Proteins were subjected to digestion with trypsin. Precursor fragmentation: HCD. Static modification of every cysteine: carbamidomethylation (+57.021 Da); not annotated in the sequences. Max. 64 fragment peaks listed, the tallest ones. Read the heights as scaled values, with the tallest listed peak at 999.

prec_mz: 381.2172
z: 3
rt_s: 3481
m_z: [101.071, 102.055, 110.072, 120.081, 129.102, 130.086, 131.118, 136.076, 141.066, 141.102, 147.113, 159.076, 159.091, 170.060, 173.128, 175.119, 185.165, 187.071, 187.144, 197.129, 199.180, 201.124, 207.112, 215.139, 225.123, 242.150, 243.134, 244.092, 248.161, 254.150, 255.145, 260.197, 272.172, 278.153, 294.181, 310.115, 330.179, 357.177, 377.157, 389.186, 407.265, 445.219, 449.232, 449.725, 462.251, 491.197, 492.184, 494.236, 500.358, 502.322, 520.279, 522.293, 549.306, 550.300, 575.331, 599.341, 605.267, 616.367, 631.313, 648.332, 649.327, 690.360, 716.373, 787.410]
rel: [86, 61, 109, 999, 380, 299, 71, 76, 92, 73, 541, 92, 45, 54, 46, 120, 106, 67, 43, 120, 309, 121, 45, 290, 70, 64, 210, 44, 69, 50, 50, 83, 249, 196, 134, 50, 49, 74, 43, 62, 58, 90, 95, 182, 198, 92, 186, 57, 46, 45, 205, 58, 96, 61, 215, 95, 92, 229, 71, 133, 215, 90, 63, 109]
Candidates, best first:
1. IIQAGHDIFK: 99%
Molecular formula: C53H84N14O14 | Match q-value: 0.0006 | Measured neutral mass: 1140.630 Da | Residues the ladder does not order: I1-Q3
Fragment matches: 120.081 = immonium F; 147.113 = y1; 129.102 = y1-H2O; 199.180 = a2; 130.086 = y1-NH3; 449.725 = y8-NH3 2+; 294.181 = y2; 787.410 = y7; 110.072 = immonium H; 449.232 = y8-H2O 2+; 101.071 = immonium Q; 716.373 = y6; 407.265 = y3; 522.293 = y4; 310.115 = int(GHD); 330.179 = y5 2+